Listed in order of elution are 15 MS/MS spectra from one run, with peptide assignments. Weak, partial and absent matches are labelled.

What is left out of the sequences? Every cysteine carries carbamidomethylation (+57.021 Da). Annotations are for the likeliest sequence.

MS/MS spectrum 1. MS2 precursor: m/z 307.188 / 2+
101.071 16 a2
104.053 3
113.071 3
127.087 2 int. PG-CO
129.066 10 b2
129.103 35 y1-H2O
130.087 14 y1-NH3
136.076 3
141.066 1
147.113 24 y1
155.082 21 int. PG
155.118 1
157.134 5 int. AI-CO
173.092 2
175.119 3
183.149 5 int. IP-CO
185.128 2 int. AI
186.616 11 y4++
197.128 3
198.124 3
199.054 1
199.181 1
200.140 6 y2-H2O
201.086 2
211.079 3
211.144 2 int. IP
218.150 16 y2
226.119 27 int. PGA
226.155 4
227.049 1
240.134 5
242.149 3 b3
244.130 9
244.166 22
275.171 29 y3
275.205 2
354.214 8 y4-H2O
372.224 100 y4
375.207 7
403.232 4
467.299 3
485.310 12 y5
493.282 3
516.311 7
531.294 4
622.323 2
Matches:
1. GAIPGAK (prob. 90%)
Observed mass: 612.361 Da

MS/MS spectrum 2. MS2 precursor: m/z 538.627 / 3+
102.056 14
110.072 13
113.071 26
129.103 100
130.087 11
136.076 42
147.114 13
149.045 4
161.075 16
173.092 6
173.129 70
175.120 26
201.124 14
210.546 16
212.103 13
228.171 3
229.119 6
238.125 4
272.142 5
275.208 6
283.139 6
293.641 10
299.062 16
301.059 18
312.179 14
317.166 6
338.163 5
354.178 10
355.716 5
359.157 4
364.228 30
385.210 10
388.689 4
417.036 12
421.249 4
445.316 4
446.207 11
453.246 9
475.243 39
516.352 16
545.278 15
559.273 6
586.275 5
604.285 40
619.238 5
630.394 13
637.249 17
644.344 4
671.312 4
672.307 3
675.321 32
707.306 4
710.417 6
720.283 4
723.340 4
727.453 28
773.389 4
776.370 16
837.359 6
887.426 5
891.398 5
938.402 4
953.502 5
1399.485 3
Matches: no confident match
Observed mass: 1612.859 Da

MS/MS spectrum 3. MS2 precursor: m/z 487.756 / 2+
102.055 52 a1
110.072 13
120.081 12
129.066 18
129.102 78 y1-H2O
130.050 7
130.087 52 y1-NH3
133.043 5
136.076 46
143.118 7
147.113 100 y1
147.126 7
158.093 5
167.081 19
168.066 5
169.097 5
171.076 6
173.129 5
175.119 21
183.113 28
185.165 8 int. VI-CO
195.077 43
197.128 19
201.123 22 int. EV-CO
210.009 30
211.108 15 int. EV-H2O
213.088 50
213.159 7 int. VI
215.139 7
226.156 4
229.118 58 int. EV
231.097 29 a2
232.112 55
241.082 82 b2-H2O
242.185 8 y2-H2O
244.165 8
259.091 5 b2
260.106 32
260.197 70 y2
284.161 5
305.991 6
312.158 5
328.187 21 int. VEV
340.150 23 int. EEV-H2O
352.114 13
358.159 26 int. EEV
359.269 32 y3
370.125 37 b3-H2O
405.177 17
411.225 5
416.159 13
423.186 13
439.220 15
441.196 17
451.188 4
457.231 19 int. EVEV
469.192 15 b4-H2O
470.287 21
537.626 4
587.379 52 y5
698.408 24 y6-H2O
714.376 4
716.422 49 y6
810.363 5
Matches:
1. EEEVEVIK (prob. 80%)
2. another sequence or form (prob. 20%)
Observed mass: 973.497 Da

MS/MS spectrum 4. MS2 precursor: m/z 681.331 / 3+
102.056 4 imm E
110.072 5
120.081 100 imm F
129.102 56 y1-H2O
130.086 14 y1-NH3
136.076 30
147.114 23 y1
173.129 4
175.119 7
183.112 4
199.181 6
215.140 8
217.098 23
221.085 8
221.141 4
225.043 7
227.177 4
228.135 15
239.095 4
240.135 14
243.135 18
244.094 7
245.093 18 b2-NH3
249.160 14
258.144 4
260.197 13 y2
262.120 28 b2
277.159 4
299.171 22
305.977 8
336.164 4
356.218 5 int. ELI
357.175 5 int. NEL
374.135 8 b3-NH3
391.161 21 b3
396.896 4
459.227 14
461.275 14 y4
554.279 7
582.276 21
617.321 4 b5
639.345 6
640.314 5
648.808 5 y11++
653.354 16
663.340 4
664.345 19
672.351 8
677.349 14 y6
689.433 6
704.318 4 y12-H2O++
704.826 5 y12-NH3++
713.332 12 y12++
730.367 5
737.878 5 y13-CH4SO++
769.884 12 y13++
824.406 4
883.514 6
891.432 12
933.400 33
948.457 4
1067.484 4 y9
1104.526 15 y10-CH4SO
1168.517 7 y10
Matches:
1. FNELIEKTNEM(ox)TDSNIK (prob. 99%)
Observed mass: 2040.971 Da

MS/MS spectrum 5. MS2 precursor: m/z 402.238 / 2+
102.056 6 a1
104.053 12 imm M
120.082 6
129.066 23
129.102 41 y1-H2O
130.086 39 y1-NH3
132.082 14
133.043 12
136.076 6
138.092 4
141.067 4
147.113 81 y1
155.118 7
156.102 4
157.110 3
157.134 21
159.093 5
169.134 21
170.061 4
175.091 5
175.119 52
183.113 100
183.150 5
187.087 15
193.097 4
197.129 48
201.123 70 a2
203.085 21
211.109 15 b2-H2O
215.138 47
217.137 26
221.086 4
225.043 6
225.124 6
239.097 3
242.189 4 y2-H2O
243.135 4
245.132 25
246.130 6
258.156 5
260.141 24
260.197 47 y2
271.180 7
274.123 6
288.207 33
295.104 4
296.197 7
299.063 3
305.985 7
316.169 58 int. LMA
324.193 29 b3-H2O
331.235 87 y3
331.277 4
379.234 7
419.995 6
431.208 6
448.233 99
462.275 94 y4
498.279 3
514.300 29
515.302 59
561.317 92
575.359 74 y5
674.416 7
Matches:
1. EVLMAIK (prob. 50%)
2. EVLMALK (prob. 50%)
Observed mass: 802.461 Da

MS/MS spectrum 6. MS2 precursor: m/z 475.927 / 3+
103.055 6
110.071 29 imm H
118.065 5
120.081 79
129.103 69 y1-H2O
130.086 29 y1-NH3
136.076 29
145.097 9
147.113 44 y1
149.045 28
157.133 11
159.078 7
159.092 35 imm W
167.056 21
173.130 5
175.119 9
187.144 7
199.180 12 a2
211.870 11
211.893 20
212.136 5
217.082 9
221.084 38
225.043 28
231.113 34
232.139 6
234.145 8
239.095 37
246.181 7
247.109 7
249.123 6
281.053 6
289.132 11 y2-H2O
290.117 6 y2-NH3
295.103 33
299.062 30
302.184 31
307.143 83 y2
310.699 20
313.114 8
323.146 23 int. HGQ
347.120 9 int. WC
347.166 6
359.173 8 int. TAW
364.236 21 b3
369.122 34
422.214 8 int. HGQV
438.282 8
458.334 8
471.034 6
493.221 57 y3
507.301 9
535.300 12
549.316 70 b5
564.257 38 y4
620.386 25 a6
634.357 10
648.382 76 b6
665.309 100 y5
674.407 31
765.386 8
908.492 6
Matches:
1. LIHGQVITAWCK (prob. 99%)
Observed mass: 1424.759 Da

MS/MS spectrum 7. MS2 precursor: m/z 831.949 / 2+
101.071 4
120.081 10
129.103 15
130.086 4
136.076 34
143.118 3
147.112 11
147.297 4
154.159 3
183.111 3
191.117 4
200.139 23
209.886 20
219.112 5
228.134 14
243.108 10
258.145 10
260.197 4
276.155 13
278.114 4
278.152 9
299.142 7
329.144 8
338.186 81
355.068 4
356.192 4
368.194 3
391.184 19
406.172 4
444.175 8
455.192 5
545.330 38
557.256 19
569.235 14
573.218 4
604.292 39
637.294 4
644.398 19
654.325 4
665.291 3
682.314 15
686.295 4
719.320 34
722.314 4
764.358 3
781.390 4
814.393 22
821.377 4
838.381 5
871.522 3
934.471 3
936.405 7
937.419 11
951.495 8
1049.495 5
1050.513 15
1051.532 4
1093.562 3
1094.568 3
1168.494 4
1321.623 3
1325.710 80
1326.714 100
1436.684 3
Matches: unidentified
Observed mass: 1661.883 Da

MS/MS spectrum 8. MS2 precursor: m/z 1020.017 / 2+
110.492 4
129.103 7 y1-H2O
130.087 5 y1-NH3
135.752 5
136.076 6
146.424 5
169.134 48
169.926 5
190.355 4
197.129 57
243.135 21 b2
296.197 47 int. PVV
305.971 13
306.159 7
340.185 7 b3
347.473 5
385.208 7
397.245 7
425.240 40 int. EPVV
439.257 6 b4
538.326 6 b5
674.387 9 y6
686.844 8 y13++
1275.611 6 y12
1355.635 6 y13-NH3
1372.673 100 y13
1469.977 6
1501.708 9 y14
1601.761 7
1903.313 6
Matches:
1. IEPVVEPGSNDLDTLQNAK (prob. 90%)
Observed mass: 2038.019 Da

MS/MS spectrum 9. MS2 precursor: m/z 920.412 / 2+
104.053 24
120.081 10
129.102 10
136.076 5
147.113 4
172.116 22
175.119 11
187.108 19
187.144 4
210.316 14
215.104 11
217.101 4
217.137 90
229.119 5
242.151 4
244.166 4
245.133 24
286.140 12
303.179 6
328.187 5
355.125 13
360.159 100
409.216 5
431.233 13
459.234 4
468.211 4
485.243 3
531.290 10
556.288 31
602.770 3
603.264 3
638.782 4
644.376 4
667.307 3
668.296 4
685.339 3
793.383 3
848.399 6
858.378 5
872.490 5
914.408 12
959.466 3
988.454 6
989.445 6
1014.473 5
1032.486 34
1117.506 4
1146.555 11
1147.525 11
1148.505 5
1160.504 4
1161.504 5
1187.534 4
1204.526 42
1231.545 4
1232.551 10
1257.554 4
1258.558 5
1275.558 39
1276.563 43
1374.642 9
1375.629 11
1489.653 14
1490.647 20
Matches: none found
Observed mass: 1838.809 Da

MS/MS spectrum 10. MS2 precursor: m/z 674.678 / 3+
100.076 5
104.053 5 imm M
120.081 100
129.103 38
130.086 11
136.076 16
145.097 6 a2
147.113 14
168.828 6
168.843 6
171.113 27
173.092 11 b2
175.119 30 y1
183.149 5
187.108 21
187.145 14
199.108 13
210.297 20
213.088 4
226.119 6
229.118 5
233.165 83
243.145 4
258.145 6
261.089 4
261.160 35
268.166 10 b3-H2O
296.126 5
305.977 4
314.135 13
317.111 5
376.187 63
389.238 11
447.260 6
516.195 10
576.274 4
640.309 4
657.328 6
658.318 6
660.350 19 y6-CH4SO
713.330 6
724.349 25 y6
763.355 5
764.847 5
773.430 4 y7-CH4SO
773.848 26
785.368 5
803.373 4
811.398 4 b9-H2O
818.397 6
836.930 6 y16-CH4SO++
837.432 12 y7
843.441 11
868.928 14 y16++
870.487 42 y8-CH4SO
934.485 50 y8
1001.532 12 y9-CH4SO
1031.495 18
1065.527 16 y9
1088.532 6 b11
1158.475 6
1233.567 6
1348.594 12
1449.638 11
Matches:
1. ATIGGSDINKMPIGM(ox)IMTR (prob. 50%)
2. ATIGGSDINKMPIGMIM(ox)TR (prob. 35%)
Observed mass: 2021.012 Da

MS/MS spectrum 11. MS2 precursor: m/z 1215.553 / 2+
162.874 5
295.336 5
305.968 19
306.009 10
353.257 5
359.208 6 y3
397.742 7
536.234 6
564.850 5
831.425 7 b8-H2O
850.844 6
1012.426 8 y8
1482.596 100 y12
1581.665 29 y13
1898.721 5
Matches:
1. IGTFETSIVPEEDCCSVFSPR (prob. 60%)
2. another sequence or form (prob. 40%)
Observed mass: 2429.091 Da

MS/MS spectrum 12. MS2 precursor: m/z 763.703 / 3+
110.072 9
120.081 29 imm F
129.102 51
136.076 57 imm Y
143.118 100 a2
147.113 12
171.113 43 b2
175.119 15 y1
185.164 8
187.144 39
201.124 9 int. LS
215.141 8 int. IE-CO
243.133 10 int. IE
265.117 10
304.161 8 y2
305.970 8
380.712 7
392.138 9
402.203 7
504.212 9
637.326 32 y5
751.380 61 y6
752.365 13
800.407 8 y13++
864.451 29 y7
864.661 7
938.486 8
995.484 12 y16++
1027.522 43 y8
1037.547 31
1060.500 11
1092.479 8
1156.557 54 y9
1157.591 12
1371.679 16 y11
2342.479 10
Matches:
1. AVENFEDLSKEYINGYIER (prob. 99%)
Observed mass: 2288.087 Da

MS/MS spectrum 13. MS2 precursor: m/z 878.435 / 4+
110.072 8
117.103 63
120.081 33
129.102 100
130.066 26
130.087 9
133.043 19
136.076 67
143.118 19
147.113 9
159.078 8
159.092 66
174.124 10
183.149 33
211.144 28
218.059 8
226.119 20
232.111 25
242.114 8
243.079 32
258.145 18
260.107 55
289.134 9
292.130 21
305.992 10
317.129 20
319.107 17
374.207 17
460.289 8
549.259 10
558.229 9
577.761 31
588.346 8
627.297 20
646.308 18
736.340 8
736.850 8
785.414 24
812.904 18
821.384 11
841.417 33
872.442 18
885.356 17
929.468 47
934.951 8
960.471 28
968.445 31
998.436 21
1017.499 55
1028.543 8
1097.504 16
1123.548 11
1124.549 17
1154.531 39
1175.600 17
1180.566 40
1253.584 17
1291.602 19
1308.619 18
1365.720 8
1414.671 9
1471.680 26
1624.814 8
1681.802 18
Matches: no reliable match
Observed mass: 3509.711 Da

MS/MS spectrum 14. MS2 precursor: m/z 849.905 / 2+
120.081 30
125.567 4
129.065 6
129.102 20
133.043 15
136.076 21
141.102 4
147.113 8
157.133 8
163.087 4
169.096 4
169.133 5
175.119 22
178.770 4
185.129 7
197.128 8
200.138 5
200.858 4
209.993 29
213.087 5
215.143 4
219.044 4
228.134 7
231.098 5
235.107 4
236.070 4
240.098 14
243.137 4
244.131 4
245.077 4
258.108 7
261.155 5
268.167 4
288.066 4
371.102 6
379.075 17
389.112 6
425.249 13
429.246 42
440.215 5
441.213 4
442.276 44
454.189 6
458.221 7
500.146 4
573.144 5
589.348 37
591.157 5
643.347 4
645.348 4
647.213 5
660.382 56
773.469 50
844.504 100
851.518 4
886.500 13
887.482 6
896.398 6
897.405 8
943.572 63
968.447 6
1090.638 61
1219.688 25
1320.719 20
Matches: not identified
Observed mass: 1697.795 Da

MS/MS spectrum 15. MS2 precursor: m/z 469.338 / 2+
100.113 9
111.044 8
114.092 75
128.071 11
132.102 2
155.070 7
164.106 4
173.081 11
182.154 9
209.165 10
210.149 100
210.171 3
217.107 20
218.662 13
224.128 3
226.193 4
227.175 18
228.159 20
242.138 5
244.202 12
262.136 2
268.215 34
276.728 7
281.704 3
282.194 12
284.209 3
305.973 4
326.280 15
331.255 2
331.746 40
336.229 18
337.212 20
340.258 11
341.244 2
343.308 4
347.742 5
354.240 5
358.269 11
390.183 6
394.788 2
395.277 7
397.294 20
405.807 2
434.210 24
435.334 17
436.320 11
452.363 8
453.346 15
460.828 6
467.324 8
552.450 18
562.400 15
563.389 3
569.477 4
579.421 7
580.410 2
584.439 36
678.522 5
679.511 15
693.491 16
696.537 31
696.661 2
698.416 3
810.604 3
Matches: no reliable match
Observed mass: 936.661 Da

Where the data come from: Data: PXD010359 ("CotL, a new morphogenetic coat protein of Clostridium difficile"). The sample is from Clostridioides difficile 630. Sample details: strain: 630; material: spores; extract: total spore proteins, urea 8 M. Proteins were proteolysed with trypsin. Precursors were fragmented using HCD; instrument: Q Exactive HF.